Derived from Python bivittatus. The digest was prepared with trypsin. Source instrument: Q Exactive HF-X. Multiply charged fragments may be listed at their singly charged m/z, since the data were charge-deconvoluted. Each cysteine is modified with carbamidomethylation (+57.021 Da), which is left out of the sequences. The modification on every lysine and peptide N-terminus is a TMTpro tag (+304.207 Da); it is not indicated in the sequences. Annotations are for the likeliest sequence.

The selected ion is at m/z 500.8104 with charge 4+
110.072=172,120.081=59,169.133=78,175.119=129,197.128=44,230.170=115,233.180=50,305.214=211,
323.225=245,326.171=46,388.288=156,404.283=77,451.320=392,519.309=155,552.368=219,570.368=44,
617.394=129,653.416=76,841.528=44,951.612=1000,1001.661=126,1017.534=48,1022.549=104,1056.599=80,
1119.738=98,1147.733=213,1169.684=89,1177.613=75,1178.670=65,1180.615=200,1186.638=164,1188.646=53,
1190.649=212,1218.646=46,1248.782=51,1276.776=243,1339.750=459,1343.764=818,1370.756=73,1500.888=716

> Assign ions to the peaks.
y1 451.32, y2 552.37, y3 653.42, b1 404.28, b2 519.31, b3 951.61, b5 1147.73, b6 1276.78, a5 1119.74, a6 1248.78, PVE internal 326.17, tag ion 305.21

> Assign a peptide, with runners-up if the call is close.
VDKPVEATTK
Reliability: firm, 99%

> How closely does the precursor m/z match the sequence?
The m/z should be 500.8107 in theory, so the error is -0.5 ppm.